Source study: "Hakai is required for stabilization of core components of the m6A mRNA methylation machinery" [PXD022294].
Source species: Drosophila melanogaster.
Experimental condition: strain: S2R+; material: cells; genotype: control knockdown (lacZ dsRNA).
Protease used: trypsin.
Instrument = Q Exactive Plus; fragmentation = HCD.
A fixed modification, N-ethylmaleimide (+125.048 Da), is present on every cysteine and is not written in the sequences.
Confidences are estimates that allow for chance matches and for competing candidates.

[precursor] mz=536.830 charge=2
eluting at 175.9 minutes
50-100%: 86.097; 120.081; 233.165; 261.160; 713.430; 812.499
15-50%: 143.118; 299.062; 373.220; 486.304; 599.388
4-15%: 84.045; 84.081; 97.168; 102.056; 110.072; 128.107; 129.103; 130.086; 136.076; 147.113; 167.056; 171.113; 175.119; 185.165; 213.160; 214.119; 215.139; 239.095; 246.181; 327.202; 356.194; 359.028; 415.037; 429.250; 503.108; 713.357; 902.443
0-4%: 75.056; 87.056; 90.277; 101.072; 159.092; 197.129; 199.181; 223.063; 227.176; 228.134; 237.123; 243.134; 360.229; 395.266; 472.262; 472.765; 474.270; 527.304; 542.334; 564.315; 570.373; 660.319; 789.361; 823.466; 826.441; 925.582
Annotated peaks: 86.097 -> immonium L/I; 87.056 -> immonium N; 120.081 -> immonium F; 175.119 -> y1; 185.165 -> internal LV-CO; 199.181 -> internal LL-CO; 213.160 -> internal LV; 214.119 -> internal VN; 227.176 -> internal LL; 228.134 -> internal NL; 233.165 -> a2; 261.160 -> b2; 327.202 -> internal LVN; 356.194 -> y3-NH3; 360.229 -> b3; 373.220 -> y3; 474.270 -> b4; 486.304 -> y4; 599.388 -> y5; 713.430 -> y6; 812.499 -> y7; 925.582 -> y8
Top candidate: FLVNLLPTR
Est. probability: 0.99
Modified residues: none
Formula: C51H85N13O12
Theoretical neutral mass: 1071.6441 Da
Matched intensity: 66%
Bond coverage: 7 of 8
Protein: Phagocyte signaling-impaired protein (psidin, Q9VDQ7)
Protein positions: 734-742
Observed mass: 1071.645 Da
Residues the ladder does not order: P7-T8